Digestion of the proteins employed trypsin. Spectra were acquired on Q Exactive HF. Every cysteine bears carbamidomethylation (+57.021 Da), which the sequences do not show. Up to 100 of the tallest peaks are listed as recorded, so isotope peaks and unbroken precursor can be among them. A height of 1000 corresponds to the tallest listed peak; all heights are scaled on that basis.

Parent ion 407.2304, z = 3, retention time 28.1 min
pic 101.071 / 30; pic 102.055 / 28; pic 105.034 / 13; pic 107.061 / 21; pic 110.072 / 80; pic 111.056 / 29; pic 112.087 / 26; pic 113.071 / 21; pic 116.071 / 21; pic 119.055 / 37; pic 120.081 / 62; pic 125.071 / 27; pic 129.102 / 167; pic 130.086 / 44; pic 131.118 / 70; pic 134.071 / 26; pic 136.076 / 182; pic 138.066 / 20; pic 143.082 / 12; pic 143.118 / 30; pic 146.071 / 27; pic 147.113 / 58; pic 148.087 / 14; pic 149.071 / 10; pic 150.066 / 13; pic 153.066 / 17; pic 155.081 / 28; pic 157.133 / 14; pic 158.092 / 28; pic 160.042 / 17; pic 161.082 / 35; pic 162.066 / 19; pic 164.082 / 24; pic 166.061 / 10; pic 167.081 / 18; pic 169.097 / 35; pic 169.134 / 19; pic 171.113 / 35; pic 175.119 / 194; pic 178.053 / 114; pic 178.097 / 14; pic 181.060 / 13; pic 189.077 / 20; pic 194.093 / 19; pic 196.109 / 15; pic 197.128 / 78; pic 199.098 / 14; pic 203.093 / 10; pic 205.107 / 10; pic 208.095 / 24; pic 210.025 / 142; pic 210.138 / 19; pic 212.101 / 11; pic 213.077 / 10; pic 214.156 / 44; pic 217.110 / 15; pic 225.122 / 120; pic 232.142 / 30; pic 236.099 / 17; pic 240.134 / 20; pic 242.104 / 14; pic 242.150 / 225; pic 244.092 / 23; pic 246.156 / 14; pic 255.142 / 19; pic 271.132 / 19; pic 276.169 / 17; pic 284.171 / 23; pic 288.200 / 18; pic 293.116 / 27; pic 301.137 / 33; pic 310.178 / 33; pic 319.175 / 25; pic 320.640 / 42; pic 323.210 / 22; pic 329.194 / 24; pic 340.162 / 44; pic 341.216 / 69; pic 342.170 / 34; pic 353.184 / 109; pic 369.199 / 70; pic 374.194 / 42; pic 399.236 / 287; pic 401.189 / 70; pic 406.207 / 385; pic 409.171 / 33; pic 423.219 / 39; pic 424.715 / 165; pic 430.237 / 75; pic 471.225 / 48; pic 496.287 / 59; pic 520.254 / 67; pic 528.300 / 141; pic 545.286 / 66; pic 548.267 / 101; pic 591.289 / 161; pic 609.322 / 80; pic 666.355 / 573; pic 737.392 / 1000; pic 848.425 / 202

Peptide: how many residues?
A total of 11 residues.

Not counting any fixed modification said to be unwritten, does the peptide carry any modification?
No modification to report.

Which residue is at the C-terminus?
Lysine, i.e. K.

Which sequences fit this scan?
LQLQAGGNKYK
Confidence in the match: 0.95
Runners-up: none

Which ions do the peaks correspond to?
y1 (147.113); y2 (310.178); y6 (666.355); y7 (737.392); y7++ (369.199); b2 (242.150); y1-H2O (129.102); y1-NH3 (130.086); y8-NH3 (848.425); y8-NH3++ (424.715); y10-NH3++ (545.286); b2-NH3 (225.122); a2 (214.156); int NKY (406.207); immonium Q (101.071); immonium Y (136.076)

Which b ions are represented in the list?
b2.